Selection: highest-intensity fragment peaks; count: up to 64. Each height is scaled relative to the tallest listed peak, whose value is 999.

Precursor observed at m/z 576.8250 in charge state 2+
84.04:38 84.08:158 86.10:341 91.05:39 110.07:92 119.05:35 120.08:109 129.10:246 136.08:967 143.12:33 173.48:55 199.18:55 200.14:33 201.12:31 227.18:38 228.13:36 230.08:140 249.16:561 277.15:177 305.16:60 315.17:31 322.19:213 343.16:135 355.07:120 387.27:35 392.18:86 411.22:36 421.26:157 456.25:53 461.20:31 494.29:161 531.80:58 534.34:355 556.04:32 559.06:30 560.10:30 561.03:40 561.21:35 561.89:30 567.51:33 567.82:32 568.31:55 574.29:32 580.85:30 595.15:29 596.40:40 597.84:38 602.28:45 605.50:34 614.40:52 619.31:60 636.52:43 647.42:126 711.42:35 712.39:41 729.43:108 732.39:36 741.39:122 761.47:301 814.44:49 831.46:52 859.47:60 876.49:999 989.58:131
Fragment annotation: L/I immonium = 86.10, F immonium = 120.08, Y immonium = 136.08, int. LL-28 = 199.18, int. NL-28 = 200.14, int. LL = 227.18, int. NL = 228.13, int. DN = 230.08, a2 = 249.16, b2 = 277.15, y2-17 = 305.16, y2 = 322.19, int. LDN = 343.16, b3 = 392.18, y3 = 421.26, int. LDNL = 456.25, b8^2 = 494.29, y4 = 534.34, precursor-18^2 = 567.82, precursor-17^2 = 568.31, b5-17 = 602.28, b5 = 619.31, y5 = 647.42, b6 = 732.39, y6 = 761.47, b7-17 = 814.44, b7 = 831.46, y7-17 = 859.47, y7 = 876.49, y8 = 989.58
Plausible peptides: {"YLDNLLVRF": "secure, 99%"}
Monoisotopic mass: 1151.6339 Da | Cleavages seen: 8 of 8 | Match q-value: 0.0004 | Protein match: Phosphatidylinositol 4,5-bisphosphate 3-kinase catalytic subunit alpha isoform (PIK3CA, P42336) | Protein's organism: Homo sapiens | Neutral mass: 1151.635 Da | Residues whose order the peaks leave open: none

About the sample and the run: Sample origin: Homo sapiens. Recorded for this sample: run type: fraction series; strain: SK-N-MC expressing HLA-A*02:01; material: cells; health: Ewing sarcoma; treatment: interferon gamma; dose: 100 IU/mL; time: 24 h; extract: HLA class I peptides (bb7.2 immunoprecipitation); fraction: 8. Measurement was carried out with no protease digestion. The fragmentation method was HCD, and the measurements were made on Orbitrap Fusion.